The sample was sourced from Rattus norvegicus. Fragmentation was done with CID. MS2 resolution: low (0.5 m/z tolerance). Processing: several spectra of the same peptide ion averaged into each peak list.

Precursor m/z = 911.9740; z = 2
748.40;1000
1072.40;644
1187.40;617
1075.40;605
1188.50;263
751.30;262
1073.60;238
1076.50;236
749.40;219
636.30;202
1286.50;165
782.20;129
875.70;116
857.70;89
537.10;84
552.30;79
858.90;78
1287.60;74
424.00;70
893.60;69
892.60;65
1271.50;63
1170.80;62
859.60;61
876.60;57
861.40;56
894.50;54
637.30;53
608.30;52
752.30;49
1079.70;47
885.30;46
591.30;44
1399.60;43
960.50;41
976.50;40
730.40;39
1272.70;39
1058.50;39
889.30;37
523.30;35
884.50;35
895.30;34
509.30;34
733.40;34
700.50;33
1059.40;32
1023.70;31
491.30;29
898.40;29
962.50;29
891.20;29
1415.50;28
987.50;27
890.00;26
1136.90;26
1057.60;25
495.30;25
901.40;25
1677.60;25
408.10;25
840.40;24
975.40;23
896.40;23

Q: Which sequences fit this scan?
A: LFYLVDPNIPVGSC[+57.0215]TK, 99%

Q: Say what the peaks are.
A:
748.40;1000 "y_7"
1072.40;644 "y_10"
1187.40;617 "y_11"
1075.40;605 "b_9"
1188.50;263 "y_11 iso1"
751.30;262 "b_6"
1073.60;238 "y_10 iso1"
1076.50;236 "b_9 iso1"
749.40;219 "y_7 iso1"
636.30;202 "b_5"
1286.50;165 "y_12"
782.20;129 "y_14++"
875.70;116 "none"
857.70;89 "none"
537.10;84 "b_4"
552.30;79 "y_5"
858.90;78 "none"
1287.60;74 "y_12 iso1"
424.00;70 "b_3"
893.60;69 "none"
892.60;65 "none"
1271.50;63 "b_11"
1170.80;62 "none"
859.60;61 "none"
876.60;57 "none"
861.40;56 "y_8"
894.50;54 "none"
637.30;53 "b_5 iso1"
608.30;52 "a_5"
752.30;49 "b_6 iso1"
1079.70;47 "none"
885.30;46 "none"
591.30;44 "none"
1399.60;43 "y_13"
960.50;41 "none"
976.50;40 "none"
730.40;39 "none"
1272.70;39 "b_11 iso1"
1058.50;39 "b_9-NH3"
889.30;37 "none"
523.30;35 "none"
884.50;35 "none"
895.30;34 "none"
509.30;34 "a_4"
733.40;34 "b_6-H2O"
700.50;33 "none"
1059.40;32 "b_9-NH3 iso1"
1023.70;31 "none"
491.30;29 "none"
898.40;29 "none"
962.50;29 "b_8"
891.20;29 "none"
1415.50;28 "b_13"
987.50;27 "none"
890.00;26 "none"
1136.90;26 "none"
1057.60;25 "none"
495.30;25 "none"
901.40;25 "none"
1677.60;25 "none"
408.10;25 "y_3"
840.40;24 "none"
975.40;23 "y_9"
896.40;23 "none"